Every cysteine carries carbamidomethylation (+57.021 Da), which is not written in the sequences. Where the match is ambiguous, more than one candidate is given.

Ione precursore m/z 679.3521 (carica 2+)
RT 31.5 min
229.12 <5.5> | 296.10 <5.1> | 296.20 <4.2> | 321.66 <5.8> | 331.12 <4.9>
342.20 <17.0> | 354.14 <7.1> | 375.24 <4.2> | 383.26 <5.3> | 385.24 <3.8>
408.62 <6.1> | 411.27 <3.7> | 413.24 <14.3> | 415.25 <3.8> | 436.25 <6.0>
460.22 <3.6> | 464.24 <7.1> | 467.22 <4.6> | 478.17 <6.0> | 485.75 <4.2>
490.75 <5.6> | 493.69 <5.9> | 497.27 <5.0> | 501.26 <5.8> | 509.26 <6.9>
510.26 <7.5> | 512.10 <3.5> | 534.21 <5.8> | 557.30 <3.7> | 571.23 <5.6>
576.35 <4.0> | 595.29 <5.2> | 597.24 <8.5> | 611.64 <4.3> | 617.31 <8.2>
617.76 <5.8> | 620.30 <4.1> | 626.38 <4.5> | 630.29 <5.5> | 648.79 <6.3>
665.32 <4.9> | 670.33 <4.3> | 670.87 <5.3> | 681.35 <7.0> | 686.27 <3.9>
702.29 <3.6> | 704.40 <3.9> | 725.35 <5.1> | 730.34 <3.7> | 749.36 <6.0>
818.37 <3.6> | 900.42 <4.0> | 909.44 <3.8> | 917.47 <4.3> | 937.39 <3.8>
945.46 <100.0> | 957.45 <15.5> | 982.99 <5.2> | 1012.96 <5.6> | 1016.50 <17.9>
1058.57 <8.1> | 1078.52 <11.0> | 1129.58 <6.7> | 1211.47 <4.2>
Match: LDIAPTQEDLSR 90%
PTMs: none
Theoretical neutral mass: 1356.6885 Da
Protein match: histidine kinase (CCNA_00760, A0A0H3C5H6)
Taxon: Caulobacter vibrioides
Order not fixed by the main ion series: L1-D2, P5-D9, L10-R12
Fragment matches:
mz,ion
945.46,y8
1016.50,y9
342.20,b3
413.24,b4
1078.52,b10-H2O
1129.58,y10
571.23,int PTQED
229.12,b2
375.24,y3
730.34,y6-NH3

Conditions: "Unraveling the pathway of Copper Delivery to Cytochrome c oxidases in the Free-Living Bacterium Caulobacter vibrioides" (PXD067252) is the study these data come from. organism=Caulobacter vibrioides NA1000. Sample conditions: strain: NA1000; material: whole cells. Digestion was done with trypsin. Instrument of acquisition: timsTOF Pro.